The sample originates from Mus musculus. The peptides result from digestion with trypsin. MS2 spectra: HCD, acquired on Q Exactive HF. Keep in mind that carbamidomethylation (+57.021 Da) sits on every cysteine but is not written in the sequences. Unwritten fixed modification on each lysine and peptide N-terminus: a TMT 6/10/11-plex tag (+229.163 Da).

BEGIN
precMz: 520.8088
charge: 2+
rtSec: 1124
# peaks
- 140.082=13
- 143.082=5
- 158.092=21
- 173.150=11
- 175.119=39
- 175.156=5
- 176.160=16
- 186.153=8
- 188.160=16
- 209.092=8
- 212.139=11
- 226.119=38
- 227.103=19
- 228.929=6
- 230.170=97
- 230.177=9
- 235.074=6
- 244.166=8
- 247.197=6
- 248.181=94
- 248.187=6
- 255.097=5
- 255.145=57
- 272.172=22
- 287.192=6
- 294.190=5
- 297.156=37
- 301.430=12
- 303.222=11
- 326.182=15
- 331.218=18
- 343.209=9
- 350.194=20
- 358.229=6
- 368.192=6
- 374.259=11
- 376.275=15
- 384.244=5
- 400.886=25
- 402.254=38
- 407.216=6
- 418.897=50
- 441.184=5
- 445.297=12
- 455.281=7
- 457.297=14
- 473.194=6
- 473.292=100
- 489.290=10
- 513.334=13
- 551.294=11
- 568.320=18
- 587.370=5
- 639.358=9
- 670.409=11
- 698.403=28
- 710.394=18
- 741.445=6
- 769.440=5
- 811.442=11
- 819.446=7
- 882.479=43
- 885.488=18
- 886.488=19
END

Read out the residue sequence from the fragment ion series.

In neutral form, the 2+ precursor at m/z 520.8088 has a mass of 1039.603 Da.

y ions read from the C-terminal end; the starting point is water plus a proton (19.018):
y1 175.119: +156.101 = R
y2 272.172: +97.053 = P
y3 343.209: +71.037 = A
y5 568.320: +225.111 = a gap that may be P + Q (this step gives no order)
y6 639.358: +71.038 = A
y7 710.394: +71.036 = A
Between the last y ion and the whole peptide (MH+): 330.22 = T with the terminal +229.16

Start at 1.007 (a proton) and follow the b series from the N-terminus:
b1 331.218: +330.211 = T with the terminal +229.16
b2 402.254: +71.036 = A
b3 473.292: +71.038 = A
b5 698.403: +225.111 = a gap that may be P + Q (this step gives no order)
b6 769.440: +71.037 = A
Gap between the last b ion and the whole peptide (MH+, less water): 253.16 = a gap that may be P + R (this step gives no order)

Result: TAA[gap 225.111]APR, incomplete where a mass is shown.

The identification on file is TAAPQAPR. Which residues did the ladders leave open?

PQ accounts for the 225.111 gap (calc. 225.111).
Total: 1039.598 Da calculated, 1039.603 Da from the precursor.

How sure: 99%
Assigned peaks: y1-NH3 (158.09) | y1 (175.12) | tag ion (230.17) | y2-NH3 (255.15) | y2 (272.17) | APQ internal (297.16) | a1 (303.22) | y3-NH3 (326.18) | b1 (331.22) | y3 (343.21) | AAPQ internal (368.19) | a2 (374.26) | b2-H2O (384.24) | b2 (402.25) | a3 (445.30) | b3-H2O (455.28) | b3 (473.29) | y5-NH3 (551.29) | y5 (568.32) | y6 (639.36) | a5 (670.41) | b5 (698.40) | y7 (710.39) | a6 (741.45) | b6 (769.44)